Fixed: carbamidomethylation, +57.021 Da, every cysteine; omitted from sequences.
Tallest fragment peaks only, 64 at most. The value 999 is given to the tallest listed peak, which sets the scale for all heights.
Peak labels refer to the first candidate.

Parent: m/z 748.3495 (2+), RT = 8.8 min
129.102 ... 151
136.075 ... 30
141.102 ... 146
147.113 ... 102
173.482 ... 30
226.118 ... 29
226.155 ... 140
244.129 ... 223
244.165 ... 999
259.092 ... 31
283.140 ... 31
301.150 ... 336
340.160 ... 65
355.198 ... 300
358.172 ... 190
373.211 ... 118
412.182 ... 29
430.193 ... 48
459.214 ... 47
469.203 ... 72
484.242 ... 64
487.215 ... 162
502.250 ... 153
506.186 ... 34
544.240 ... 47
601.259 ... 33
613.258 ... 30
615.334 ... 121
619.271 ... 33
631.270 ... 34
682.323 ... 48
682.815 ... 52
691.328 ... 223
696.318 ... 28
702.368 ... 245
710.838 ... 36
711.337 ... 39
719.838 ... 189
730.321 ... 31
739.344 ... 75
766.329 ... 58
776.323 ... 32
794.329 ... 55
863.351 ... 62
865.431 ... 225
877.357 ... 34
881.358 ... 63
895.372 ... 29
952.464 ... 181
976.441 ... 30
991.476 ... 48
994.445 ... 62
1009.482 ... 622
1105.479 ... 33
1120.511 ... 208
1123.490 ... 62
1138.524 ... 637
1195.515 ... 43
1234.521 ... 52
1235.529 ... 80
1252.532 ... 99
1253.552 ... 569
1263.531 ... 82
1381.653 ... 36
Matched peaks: y2 at 244.17, y10 at 1138.52, y9 at 1009.48, y11 at 1253.55, y3-H2O at 355.20, y6 at 702.37, y7 at 865.43, y10-H2O at 1120.51, b2 at 358.17, y8 at 952.46, b3 at 487.22, y4 at 502.25, y1-H2O at 129.10, y2-H2O at 226.16, y5 at 615.33, y3 at 373.21, y1 at 147.11, b10 at 1252.53, parent-H2O^2+ at 739.34, b3-H2O at 469.20, b2-H2O at 340.16, y4-H2O at 484.24, b7 at 881.36, b9 at 1123.49, b7-H2O at 863.35, b8 at 994.45, b6 at 794.33, b10-H2O at 1234.52, y9-H2O at 991.48, b4 at 544.24, b5 at 631.27, b9-H2O at 1105.48, b6-H2O at 776.32, internal EE at 259.09, b5-H2O at 613.26, imm(Y) at 136.08, b8-H2O at 976.44
What it could be:
  K(gg)DEGSYSLEEPK: very high, 99%
Mods: a diglycine remnant of ubiquitin on K1
Molecular formula: C63H98N16O26
Error: +0.4 ppm
Explained intensity: 75%
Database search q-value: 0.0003
Organism: Mus musculus
Measured neutral mass: 1494.684 Da

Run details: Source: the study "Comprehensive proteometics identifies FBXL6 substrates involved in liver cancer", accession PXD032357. Organism: Mus musculus. Sample details: material: liver tissue; health: normal tissue. The proteins had been digested by trypsin. Precursors were fragmented using HCD; instrument: Orbitrap Fusion.